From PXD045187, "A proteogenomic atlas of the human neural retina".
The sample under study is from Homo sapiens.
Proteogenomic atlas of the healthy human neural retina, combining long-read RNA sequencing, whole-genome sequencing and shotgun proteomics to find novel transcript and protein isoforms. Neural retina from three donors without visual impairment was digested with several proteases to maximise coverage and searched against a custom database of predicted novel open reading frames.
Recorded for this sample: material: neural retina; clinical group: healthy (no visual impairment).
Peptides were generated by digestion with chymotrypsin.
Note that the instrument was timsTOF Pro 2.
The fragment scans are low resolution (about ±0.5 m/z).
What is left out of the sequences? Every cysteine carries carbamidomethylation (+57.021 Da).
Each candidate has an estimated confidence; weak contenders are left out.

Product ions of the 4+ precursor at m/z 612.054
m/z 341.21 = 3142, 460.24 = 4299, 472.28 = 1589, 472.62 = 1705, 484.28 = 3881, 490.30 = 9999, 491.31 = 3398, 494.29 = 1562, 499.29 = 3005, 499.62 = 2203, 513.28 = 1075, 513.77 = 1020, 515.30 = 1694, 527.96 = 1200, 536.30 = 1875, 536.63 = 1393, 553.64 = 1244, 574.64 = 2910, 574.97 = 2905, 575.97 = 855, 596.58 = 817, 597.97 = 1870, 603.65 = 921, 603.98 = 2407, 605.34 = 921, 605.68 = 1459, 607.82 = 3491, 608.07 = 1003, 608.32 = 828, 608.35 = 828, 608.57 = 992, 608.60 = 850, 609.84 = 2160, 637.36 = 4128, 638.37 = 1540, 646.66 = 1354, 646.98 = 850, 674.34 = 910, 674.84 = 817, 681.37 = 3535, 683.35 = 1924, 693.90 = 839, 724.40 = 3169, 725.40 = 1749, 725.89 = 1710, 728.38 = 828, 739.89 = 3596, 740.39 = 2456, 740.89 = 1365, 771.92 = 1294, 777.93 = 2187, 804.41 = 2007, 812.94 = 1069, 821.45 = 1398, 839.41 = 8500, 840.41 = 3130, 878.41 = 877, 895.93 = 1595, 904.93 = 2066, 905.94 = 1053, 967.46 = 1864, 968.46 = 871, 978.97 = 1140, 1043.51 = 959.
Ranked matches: {"RTSDLRKM[+15.9949]VDM[+15.9949]LQDSFPARF": "90%"}
Chemical formula: C104H169N31O33S2; Monoisotopic mass: 2444.1940 Da; Bond coverage: 8 of 19; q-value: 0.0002; Source protein: Retinaldehyde-binding protein 1 (RLBP1, P12271); Organism: Homo sapiens
Interpreted peaks: 460.24: b4, 472.28: y4-H2O, 484.28: y8(2+), 490.30: y4, 491.31: y4 M+1, 607.82: precursor-H2O(4+), 609.84: b10(2+), 637.36: y5, 638.37: y5 M+1, 683.35: b11(2+), 724.40: y6, 725.40: y6 M+1, 739.89: b12(2+), 804.41: b13(2+), 821.45: y7-H2O, 839.41: y7, 840.41: y7 M+1, 904.93: b15(2+), 967.46: y8, 968.46: y8 M+1, 978.97: b16(2+)